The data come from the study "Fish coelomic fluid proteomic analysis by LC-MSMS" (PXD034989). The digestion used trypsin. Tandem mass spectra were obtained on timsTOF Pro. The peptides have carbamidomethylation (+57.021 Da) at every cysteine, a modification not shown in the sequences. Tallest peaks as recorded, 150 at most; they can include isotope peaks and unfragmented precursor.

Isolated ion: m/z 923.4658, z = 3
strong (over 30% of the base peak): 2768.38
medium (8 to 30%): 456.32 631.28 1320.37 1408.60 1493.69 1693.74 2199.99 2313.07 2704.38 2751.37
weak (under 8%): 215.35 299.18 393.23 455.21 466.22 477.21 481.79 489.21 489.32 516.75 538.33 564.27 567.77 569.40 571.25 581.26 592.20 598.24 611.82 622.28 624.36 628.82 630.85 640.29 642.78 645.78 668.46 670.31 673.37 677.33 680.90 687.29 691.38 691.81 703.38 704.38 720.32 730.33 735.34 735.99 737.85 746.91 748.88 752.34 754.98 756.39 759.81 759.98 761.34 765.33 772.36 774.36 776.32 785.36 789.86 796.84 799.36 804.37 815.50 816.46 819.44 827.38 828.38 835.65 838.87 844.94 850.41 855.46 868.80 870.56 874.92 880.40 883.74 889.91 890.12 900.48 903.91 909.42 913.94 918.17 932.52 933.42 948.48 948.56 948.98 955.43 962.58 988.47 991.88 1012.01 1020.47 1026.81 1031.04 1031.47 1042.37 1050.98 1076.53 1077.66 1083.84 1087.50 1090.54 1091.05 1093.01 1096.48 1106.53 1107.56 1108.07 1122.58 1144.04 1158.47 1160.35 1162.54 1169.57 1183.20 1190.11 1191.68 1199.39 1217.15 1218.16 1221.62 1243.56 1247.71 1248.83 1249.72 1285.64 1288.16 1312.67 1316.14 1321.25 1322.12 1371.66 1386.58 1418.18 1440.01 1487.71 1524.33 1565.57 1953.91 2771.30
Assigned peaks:
- 2768.38: parent
- 2313.07: b20
- 456.32: y4
- 1408.60: b12
- 2199.99: b19
- 1693.74: b15
- 631.28: b11++
- 962.58: y8
- 569.40: y5
- 903.91: b16++
- 761.34: b13++
- 815.50: y7
- 789.86: b14++
- 1953.91: b17
- 481.79: y8++
- 1031.47: b9
- 838.87: b15-NH3++
- 622.28: b11-H2O++
- 1247.71: y11
- 680.90: y12++
- 455.21: int. PEDI
- 668.46: y6
- 624.36: y11++
- 827.38: b7
- 538.33: y9++
- 1243.56: b11-H2O
- 828.38: b7 iso1
- 752.34: b13-H2O++
- 1285.64: y22++
- 1050.98: b18++
Candidates:
#1 TPEDIRDGFTEM[Oxidation]LGDLFM[Oxidation]VLPVIK - 0.99
Theoretical neutral mass: 2767.3812 Da
Mass error: -2.0 ppm
Share of listed intensity explained: 49%
Bond coverage: 13 of 23
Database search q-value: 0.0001
Order taken from the database: T1-P2, E3-D7, G8-F9, T10-E11, P21-K24